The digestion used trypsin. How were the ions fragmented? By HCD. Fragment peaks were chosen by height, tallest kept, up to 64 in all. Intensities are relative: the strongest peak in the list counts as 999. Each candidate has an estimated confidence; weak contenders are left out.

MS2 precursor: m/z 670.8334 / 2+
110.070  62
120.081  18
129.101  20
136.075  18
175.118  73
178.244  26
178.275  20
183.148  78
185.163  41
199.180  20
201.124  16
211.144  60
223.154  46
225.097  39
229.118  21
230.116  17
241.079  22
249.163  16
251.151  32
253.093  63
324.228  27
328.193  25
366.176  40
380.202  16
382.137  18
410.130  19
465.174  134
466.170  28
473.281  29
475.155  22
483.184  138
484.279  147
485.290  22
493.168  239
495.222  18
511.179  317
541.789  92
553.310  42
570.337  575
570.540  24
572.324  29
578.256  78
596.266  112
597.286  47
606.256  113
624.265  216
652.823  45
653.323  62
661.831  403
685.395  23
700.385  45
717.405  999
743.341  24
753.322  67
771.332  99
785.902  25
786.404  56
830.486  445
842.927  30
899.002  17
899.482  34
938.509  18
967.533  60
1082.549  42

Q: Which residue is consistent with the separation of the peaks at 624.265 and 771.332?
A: Here the gap is 147.067, a match for phenylalanine (F) with its residue mass of 147.068.

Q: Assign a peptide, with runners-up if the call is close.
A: {"EEDHIFPANLR": 0.99}

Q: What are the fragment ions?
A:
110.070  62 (H immonium)
120.081  18 (F immonium)
129.101  20 (?)
136.075  18 (?)
175.118  73 (y1)
178.244  26 (?)
178.275  20 (?)
183.148  78 (?)
185.163  41 (?)
199.180  20 (?)
201.124  16 (?)
211.144  60 (?)
223.154  46 (HI-CO internal)
225.097  39 (DH-CO internal)
229.118  21 (?)
230.116  17 (?)
241.079  22 (b2-H2O)
249.163  16 (?)
251.151  32 (HI internal)
253.093  63 (DH internal)
324.228  27 (?)
328.193  25 (?)
366.176  40 (DHI internal)
380.202  16 (?)
382.137  18 (EDH internal)
410.130  19 (?)
465.174  134 (?)
466.170  28 (?)
473.281  29 (y4)
475.155  22 (?)
483.184  138 (a4)
484.279  147 (y8^2)
485.290  22 (?)
493.168  239 (b4-H2O)
495.222  18 (EDHI internal)
511.179  317 (b4)
541.789  92 (y9^2)
553.310  42 (y5-NH3)
570.337  575 (y5)
570.540  24 (?)
572.324  29 (?)
578.256  78 (?)
596.266  112 (a5)
597.286  47 (?)
606.256  113 (b5-H2O)
624.265  216 (b5)
652.823  45 (?)
653.323  62 (?)
661.831  403 (prec-H2O^2)
685.395  23 (?)
700.385  45 (y6-NH3)
717.405  999 (y6)
743.341  24 (a6)
753.322  67 (b6-H2O)
771.332  99 (b6)
785.902  25 (?)
786.404  56 (?)
830.486  445 (y7)
842.927  30 (?)
899.002  17 (?)
899.482  34 (?)
938.509  18 (?)
967.533  60 (y8)
1082.549  42 (?)

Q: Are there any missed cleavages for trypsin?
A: Missed cleavages: none.

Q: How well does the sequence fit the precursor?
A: From the calculated m/z, 670.8333, an error of +0.1 ppm follows.